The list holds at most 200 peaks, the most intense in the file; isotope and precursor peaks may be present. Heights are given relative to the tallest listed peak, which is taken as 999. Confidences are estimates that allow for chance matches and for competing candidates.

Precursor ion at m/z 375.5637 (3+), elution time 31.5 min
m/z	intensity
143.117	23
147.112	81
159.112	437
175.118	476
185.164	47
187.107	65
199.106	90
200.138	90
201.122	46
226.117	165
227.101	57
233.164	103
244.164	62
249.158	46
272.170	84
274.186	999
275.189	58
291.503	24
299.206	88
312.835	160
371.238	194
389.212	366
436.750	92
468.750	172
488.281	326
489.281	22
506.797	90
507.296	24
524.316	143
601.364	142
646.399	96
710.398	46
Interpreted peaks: 175.118 y1+, 274.186 y2+, 389.212 y3+, 488.281 y4+, 601.364 y5+, 200.138 b2+, 299.206 b3+, 524.316 b5+, 226.117 int. PQ, 275.189 y2+ iso1, 489.281 y4+ iso1
ID: AKVPQIVDVR, secure
PTMs: none
Calculated monoisotopic mass: 1123.6713 Da
Error: -1.8 ppm
Matched intensity: 59%
Bond coverage: 7 of 9
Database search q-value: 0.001
Measured neutral mass: 1123.669 Da
Residues whose order the peaks leave open: A1-K2, P4-Q5

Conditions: The proteins underwent trypsin digestion. For these measurements the instrument was Q Exactive HF.